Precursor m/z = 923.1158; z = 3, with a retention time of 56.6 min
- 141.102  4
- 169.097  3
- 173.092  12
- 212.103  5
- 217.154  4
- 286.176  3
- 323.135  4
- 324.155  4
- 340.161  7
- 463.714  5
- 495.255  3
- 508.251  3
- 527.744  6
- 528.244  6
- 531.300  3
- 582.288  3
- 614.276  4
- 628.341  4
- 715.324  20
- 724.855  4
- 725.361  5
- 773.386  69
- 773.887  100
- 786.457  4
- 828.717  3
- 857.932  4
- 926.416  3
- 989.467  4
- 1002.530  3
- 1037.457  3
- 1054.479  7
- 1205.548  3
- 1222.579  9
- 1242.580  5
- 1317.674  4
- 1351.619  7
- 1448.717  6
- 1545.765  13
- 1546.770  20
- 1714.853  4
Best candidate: TPAGSSVDPNQPAPPEGYSEAALK(+114.04)NR
Estimated probability: 0.90
Calculated mass: 2766.3209 Da
Matched intensity: 75%
Cleavages seen: 8 of 25
From protein: Uncharacterized conserved protein, contains ZZ-type Zn-finger (A0A0F7SEK4)
Location: 1108-1133
Order not fixed by the main ion series: T1-D8, P9-N10, P12-A13, P15-Y18, S19-E20, A21-L23, K24-R26
Assigned peaks:
324.155 → internal PPE
340.161 → internal PNQ
508.251 → internal PNQPA
531.300 → y3+
582.288 → b7-H2O+
715.324 → b8+
724.855 → y12++
725.361 → y12++ isotope
773.386 → y13++
773.887 → y13++ isotope
786.457 → y6+
926.416 → b10+
1002.530 → y8+
1037.457 → b11-NH3+
1054.479 → b11+
1205.548 → b13-NH3+
1222.579 → b13+
1448.717 → y12+
1545.765 → y13+
1546.770 → y13+ isotope

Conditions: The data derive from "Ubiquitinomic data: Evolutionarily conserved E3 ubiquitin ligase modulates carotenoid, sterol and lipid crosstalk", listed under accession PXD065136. The biological source of the sample is Phaffia rhodozyma. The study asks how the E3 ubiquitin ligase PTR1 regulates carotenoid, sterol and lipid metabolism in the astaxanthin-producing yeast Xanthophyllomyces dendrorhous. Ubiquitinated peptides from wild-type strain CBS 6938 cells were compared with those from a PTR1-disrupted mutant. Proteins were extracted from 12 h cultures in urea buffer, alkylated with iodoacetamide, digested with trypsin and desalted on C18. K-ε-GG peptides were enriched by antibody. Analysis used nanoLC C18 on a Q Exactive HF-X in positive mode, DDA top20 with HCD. Experimental condition: strain: CBS 6938; genotype: wild type; material: cells; time: 12 h culture; extract: K-ε-GG ubiquitin remnant peptide enrichment. The peptides come from proteins digested with trypsin. Peptides were fragmented with HCD and the spectra were recorded on Q Exactive HF-X.